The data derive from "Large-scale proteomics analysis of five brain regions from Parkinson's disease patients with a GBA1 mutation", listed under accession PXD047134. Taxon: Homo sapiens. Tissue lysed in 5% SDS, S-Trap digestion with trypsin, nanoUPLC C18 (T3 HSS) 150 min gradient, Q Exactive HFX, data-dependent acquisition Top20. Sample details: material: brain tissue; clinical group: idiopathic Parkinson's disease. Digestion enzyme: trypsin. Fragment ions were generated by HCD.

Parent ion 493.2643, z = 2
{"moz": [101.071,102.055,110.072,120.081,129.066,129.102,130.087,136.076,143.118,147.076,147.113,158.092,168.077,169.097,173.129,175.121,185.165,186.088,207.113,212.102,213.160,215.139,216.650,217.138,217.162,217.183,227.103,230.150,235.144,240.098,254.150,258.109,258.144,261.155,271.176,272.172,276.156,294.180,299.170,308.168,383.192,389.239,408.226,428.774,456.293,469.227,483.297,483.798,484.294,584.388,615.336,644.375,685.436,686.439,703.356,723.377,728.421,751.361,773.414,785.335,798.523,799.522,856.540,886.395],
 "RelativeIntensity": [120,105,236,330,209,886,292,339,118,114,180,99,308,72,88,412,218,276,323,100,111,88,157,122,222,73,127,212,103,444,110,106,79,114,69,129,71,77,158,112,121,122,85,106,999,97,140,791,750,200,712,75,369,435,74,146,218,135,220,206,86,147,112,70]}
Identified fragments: {"y1+": 147.113, "y2+": 276.156, "y3+": 389.239, "y5+": 615.336, "y5++": 308.168, "y6+": 728.421, "b2+": 258.109, "y1-H2O+": 129.102, "y1-NH3+": 130.087, "y2-H2O+": 258.144, "b2-H2O+": 240.098, "a1+": 102.055, "immonium Q": 101.071}
Candidate peptides: {"EQLPELEK": 0.99}
Theoretical neutral mass: 984.5128 Da; Precursor error: +1.3 ppm; Explained intensity: 25%; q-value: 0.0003; Protein: Rap guanine nucleotide exchange factor 4 (RAPGEF4, Q8WZA2); Organism: Homo sapiens; Neutral mass: 984.514 Da; Stretches of unproven order: E1-Q2, P4-E5